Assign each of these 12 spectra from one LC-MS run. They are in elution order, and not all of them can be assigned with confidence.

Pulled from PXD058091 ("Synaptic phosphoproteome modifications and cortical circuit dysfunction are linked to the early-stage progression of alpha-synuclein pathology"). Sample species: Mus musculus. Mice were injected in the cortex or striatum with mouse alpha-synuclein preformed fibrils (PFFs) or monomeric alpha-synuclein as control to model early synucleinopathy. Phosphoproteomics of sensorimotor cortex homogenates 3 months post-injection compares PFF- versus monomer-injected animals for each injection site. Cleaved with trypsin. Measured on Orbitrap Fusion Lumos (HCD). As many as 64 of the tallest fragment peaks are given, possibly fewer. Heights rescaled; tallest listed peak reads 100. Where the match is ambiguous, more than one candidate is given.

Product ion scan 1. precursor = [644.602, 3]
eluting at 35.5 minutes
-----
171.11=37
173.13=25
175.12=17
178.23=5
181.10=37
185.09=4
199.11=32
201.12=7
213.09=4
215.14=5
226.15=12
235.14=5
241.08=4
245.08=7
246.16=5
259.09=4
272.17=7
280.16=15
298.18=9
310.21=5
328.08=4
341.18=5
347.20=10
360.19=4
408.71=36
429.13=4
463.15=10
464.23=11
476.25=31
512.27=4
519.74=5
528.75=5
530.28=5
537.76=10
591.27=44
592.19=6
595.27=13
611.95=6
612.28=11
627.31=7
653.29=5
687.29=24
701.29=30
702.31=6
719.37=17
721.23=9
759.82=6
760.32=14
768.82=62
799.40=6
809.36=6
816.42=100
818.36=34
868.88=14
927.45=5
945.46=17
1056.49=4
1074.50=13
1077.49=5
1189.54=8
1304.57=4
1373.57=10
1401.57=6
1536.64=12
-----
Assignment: PTVYS[Phospho]DDEEPKDETAR
How sure: firm
Lower-ranked matches: n/a
Peak labels:
a2 171.11
int TV-28 173.13
y1 175.12
b2-18 181.10
b2 199.11
int TV 201.12
int PK 226.15
int EE-18 241.08
int DE 245.08
y2 246.16
int EE 259.09
b3-18 280.16
b3 298.18
int PKD 341.18
y3 347.20
y6(2+) 360.19
y7(2+) 408.71
y8-18(2+) 464.23
y4 476.25
y9-18(2+) 528.75
y9(2+) 537.76
y5 591.27
y10(2+) 595.27
precursor-98(3+) 611.95
precursor-98(3+) isotope 612.28
y12-98(2+) 687.29
y6 719.37
b7-98 760.32
y13-98(2+) 768.82
y7 816.42
y14-98(2+) 818.36
y15-98(2+) 868.88
y8-18 927.45
y8 945.46
y9-18 1056.49
y9 1074.50
y11 1304.57
y12-98 1373.57
y13-98 1536.64

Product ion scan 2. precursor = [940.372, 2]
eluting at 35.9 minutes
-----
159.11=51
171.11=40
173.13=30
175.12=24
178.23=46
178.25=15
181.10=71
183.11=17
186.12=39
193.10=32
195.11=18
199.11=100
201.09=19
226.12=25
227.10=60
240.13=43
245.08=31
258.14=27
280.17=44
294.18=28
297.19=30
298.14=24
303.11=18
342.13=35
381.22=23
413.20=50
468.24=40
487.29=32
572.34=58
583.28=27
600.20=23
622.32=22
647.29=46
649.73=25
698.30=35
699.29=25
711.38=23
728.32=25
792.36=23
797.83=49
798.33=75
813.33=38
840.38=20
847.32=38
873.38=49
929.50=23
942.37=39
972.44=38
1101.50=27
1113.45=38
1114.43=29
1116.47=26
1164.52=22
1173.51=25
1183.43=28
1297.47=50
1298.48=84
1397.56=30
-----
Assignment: SVPTVDS[Phospho]GNEDDDSSFK via the M+1 peak
How sure: fair
Lower-ranked matches: SVPT[Phospho]VDSGNEDDDSSFK via the M+1 peak, speculative
Same sequence; the site is what is uncertain.
Peak labels (first sequence):
a2 159.11
y2 294.18
y3 381.22
int PTVD 413.20
y4 468.24
y5 583.28
y6 698.30
y15-98(2+) 797.83
y15-98(2+) isotope 798.33
y7 813.33
y8 942.37
y10 1113.45
y12-98 1297.47
y12-98 isotope 1298.48

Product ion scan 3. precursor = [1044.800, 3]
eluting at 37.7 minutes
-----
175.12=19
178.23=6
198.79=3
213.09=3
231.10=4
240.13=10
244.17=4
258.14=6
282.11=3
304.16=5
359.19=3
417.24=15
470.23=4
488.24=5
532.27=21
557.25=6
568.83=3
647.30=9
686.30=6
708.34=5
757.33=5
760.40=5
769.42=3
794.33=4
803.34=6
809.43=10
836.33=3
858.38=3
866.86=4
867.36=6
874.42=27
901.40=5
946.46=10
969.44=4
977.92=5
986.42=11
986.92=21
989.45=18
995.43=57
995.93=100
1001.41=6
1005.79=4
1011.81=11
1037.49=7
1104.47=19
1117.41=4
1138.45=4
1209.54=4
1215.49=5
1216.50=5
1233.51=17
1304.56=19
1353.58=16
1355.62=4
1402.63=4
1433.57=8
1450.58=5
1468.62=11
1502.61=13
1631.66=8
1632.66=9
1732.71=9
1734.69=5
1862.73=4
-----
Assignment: KTPEGRAS[Phospho]PALGSGHHDGSGDSLEMSSLDR via the M+1 peak
How sure: tentative
Lower-ranked matches: KT[Phospho]PEGRASPALGSGHHDGSGDSLEMSSLDR via the M+1 peak, speculative; KTPEGRASPALGS[Phospho]GHHDGSGDSLEMSSLDR via the M+1 peak, speculative
Same sequence; the site is what is uncertain.
Peak labels (first sequence):
y1 175.12
y6 708.34
y15-18(2+) 794.33
y15(2+) 803.34
b8-98 809.43
precursor-98(3+) 1011.81
y9 1037.49
y22-17(2+) 1104.47
y11 1209.54
y13 1353.58
y28-98(2+) 1402.63
y14 1468.62

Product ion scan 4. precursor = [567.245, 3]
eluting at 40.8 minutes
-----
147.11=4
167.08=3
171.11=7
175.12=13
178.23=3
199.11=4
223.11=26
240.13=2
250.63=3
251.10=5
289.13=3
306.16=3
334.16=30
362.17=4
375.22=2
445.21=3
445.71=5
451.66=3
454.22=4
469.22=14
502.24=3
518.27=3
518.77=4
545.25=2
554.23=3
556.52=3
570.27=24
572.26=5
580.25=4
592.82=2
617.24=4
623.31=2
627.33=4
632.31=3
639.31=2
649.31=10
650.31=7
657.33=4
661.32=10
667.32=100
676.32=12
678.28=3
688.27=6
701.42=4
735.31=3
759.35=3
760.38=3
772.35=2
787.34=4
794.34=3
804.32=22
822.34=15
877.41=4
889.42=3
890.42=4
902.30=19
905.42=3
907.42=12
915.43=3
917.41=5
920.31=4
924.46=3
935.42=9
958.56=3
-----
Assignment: SYS[Phospho]SRN[Deamidated]GSIPTYMR
How sure: good
Lower-ranked matches: n/a
Peak labels:
int PT-28 171.11
y1 175.12
int PT 199.11
a2 223.11
b2 251.10
y2-17 289.13
y2 306.16
y5(2+) 334.16
int PTY 362.17
b8-18(2+) 451.66
y8-17(2+) 454.22
y3 469.22
y4 570.27
y5-18 649.31
y5 667.32
y12-98(2+) 676.32
b6-98 678.28
b7-98 735.31
b8-98 822.34
b8-18 902.30
y8-17 907.42
b8 920.31
y8 924.46
b9-98 935.42

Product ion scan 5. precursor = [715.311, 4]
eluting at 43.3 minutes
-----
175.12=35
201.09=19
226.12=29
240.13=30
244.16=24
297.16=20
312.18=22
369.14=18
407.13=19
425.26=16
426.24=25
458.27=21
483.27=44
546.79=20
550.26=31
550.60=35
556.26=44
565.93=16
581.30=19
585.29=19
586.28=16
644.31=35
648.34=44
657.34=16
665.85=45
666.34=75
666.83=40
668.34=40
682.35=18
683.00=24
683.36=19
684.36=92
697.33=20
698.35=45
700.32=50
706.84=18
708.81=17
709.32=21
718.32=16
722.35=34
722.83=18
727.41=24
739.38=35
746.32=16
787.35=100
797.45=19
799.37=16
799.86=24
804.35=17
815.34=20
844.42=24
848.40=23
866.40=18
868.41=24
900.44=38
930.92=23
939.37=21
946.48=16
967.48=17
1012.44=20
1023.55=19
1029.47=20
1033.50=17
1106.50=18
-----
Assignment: SGTSEKKEVSPDSS[Phospho]EAEELSDC[Carbamidomethyl]LHR via the M+1 peak
How sure: tentative
Lower-ranked matches: SGTSEKKEVSPDS[Phospho]SEAEELSDC[Carbamidomethyl]LHR via the M+1 peak, speculative; SGTSEKKEVS[Phospho]PDSSEAEELSDC[Carbamidomethyl]LHR via the M+1 peak, speculative
Same sequence; the site is what is uncertain.
Peak labels (first sequence):
y1 175.12
b7(3+) 240.13
y2 312.18
y3 425.26
y4 585.29
y5 700.32
y6 787.35
y14-98(2+) 815.34
y7 900.44
b9 946.48
y8-17 1012.44
y8 1029.47
b10 1033.50

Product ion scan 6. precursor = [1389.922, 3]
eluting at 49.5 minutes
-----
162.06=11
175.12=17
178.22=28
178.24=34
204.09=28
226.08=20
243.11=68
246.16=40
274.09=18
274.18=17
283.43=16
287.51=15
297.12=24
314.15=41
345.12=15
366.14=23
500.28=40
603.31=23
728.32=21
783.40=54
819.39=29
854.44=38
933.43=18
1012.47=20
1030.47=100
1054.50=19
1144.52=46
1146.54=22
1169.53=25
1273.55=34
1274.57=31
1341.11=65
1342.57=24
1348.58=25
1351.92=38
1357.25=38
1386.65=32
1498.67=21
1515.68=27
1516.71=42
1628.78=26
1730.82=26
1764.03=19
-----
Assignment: NQATSASSEKDNDDDQS[Phospho]DKGTYTIELENPNSEEVEAR via the M+1 peak
How sure: speculative
Lower-ranked matches: NQATSASSEKDNDDDQSDKGT[Phospho]YTIELENPNSEEVEAR via the M+1 peak, speculative; NQATS[Phospho]ASSEKDNDDDQSDKGTYTIELENPNSEEVEAR via the M+1 peak, speculative; NQATSAS[Phospho]SEKDNDDDQSDKGTYTIELENPNSEEVEAR via the M+1 peak, speculative
Same sequence; the site is what is uncertain.
Peak labels (first sequence):
y1 175.12
b2-17 226.08
b2 243.11
y2 246.16
b3-17 297.12
b3 314.15
y5 603.31
y7 819.39
y8 933.43
y9-18 1012.47
y9 1030.47
y10 1144.52
y11 1273.55
b13 1348.58
y12 1386.65
y13-17 1498.67
y13 1515.68
y14 1628.78

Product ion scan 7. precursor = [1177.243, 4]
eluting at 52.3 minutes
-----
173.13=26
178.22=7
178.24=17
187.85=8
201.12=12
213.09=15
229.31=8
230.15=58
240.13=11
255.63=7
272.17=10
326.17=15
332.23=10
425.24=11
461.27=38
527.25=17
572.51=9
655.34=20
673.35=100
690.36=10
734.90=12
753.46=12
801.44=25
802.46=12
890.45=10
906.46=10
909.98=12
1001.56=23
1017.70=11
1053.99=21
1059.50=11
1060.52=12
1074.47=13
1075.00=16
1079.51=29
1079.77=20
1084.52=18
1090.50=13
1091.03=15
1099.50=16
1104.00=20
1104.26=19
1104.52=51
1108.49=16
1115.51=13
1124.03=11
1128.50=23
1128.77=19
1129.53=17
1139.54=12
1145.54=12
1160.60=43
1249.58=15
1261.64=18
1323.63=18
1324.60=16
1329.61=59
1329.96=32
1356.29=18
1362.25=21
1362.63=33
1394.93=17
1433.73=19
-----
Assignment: VTKPDLVHQEAVDKEESY[Phospho]ES[Phospho]S[Phospho]GEHES[Phospho]LTMESLKPDEGKK
How sure: speculative
Lower-ranked matches: VTKPDLVHQEAVDKEES[Phospho]YES[Phospho]S[Phospho]GEHES[Phospho]LTMESLKPDEGKK, speculative; VTKPDLVHQEAVDKEESY[Phospho]ESS[Phospho]GEHES[Phospho]LT[Phospho]MESLKPDEGKK, speculative; VTKPDLVHQEAVDKEESY[Phospho]ES[Phospho]SGEHES[Phospho]LT[Phospho]MESLKPDEGKK, speculative
Same sequence; the site is what is uncertain.
Peak labels (first sequence):
a2 173.13
b2 201.12
int PDL 326.17
y3 332.23
int PDLV 425.24
y4 461.27
y6-18 655.34
y6 673.35
int PDLVHQ 690.36
b7 753.46
y7 801.44
b16(2+) 909.98
y9 1001.56
b18(2+) 1075.00
y11 1261.64

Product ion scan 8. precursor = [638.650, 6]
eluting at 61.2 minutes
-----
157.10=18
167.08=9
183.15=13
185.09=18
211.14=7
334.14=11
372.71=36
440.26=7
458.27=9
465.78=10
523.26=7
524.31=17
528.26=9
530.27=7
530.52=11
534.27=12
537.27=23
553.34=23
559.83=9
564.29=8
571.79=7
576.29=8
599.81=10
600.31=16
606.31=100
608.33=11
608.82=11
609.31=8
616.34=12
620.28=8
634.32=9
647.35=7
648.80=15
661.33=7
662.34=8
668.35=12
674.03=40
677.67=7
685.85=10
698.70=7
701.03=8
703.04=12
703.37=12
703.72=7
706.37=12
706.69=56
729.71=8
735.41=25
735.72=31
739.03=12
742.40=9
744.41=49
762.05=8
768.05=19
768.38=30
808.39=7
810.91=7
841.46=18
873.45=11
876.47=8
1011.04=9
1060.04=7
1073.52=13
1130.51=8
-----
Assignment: IAKTPS[Phospho]PPEEPS[Phospho]PLPSPTASPN[Deamidated]HTLAPASPAPVRPR via the M+1 peak
How sure: tentative
Lower-ranked matches: n/a
Peak labels:
y8(2+) 440.26
y10(2+) 524.31
y11(2+) 559.83
b12-98(2+) 648.80
y16(2+) 841.46
y17-17(2+) 876.47
y20-17(2+) 1011.04
b10 1130.51

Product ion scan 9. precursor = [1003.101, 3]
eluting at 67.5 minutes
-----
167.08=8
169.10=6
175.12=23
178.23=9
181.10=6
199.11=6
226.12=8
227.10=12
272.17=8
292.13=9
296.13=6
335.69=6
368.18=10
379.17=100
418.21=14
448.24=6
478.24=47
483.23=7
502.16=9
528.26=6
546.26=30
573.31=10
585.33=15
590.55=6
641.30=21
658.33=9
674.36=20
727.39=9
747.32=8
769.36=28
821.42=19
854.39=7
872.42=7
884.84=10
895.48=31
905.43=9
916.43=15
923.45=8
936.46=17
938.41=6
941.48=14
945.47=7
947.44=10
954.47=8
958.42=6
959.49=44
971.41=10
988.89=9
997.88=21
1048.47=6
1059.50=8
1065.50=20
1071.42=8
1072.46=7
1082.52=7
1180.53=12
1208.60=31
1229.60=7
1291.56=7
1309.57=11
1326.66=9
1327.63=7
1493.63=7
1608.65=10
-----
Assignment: FGIHVYQFPEC[Carbamidomethyl]DSDEDEDFKQQDR via the M+3 peak
How sure: good
Lower-ranked matches: n/a
Peak labels:
y1 175.12
y3 418.21
int PEC[Carbamidomethyl]D 502.16
y4-18 528.26
y4 546.26
y5 674.36
y6 821.42
y14-18(2+) 884.84
y7 936.46
y16-18(2+) 997.88
y8-17 1048.47
y8 1065.50
y17-18(2+) 1071.42
y9 1180.53
y10-18 1291.56
y10 1309.57
b12 1493.63
y13-18 1608.65

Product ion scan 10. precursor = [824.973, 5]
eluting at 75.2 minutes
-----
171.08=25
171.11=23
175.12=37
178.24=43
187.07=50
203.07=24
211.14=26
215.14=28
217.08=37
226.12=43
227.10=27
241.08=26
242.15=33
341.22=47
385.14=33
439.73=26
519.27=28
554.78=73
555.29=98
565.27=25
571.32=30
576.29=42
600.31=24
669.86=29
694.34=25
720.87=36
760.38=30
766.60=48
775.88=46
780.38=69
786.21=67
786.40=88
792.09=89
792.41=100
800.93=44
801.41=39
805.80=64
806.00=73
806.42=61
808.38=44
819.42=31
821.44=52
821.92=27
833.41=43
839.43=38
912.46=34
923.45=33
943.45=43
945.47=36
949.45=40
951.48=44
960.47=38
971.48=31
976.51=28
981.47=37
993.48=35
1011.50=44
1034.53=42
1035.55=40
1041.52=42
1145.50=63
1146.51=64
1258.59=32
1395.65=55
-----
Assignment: ADSEASSGPLLDDKASSKNDLQS[Phospho]PTEHISDYGFGGVMGR via the M+2 peak
How sure: speculative
Lower-ranked matches: ADSEASS[Phospho]GPLLDDKASSKNDLQSPTEHISDYGFGGVMGR via the M+2 peak, speculative; ADSEAS[Phospho]SGPLLDDKASSKNDLQSPTEHISDYGFGGVMGR via the M+2 peak, speculative; ADSEASSGPLLDDKAS[Phospho]SKNDLQSPTEHISDYGFGGVMGR via the M+2 peak, speculative
Same sequence; the site is what is uncertain.
Peak labels (first sequence):
y1 175.12
b2 187.07
b4-18 385.14
y5 519.27
y6 576.29
y8 780.38
y9 943.45
y11 1145.50
y11 isotope 1146.51
y12 1258.59
y13 1395.65

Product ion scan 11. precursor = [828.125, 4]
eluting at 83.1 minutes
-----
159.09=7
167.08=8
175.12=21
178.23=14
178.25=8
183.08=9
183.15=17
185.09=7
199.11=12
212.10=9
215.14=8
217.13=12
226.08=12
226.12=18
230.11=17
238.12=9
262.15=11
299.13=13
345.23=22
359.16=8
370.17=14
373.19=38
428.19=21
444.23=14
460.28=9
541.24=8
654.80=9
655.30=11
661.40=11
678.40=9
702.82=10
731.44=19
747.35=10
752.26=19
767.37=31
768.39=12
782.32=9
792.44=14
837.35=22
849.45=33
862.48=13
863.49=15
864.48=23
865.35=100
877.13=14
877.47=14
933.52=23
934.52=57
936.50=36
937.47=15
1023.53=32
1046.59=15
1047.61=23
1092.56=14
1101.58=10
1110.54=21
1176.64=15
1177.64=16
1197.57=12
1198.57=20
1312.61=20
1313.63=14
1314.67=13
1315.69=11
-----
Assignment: RSDS[Phospho]PEIPFQAATGSSDGLDSSSSGNSFVGLR via the M+1 peak
How sure: good
Lower-ranked matches: n/a
Peak labels:
y1 175.12
int ATG-18 212.10
int ATG 230.11
y3 345.23
b3 359.16
int PFQ 373.19
b4-98 428.19
int PFQA 444.23
y6 678.40
b6 752.26
b7-98 767.37
y7 792.44
a7 837.35
y8 849.45
b7 865.35
y9 936.50
y10 1023.53
y11-18 1092.56
y11 1110.54
y12 1197.57
y12 isotope 1198.57
y13 1312.61

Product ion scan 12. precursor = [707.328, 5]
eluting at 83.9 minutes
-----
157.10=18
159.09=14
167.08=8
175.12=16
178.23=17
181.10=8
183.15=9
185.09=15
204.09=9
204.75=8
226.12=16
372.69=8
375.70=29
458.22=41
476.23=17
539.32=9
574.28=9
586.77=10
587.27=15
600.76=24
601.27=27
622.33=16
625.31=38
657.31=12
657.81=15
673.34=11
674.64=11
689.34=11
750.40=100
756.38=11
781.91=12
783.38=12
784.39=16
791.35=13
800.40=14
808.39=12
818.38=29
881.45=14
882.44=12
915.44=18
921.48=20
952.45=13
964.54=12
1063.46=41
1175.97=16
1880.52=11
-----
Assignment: SPWGKLDPYDSSEDDKEY[Phospho]VGFATLPNQVHR via the M+2 peak
How sure: speculative
Lower-ranked matches: SPWGKLDPYDSS[Phospho]EDDKEYVGFATLPNQVHR via the M+2 peak, speculative; SPWGKLDPYDS[Phospho]SEDDKEYVGFATLPNQVHR via the M+2 peak, speculative; SPWGKLDPY[Phospho]DSSEDDKEYVGFATLPNQVHR via the M+2 peak, speculative
Same sequence; the site is what is uncertain.
Peak labels (first sequence):
a2 157.10
immonium W 159.09
b2-18 167.08
y1 175.12
b2 185.09
y6(2+) 375.70
y6 750.40
b7 784.39
y20(3+) 791.35
b8 881.45
y8 964.54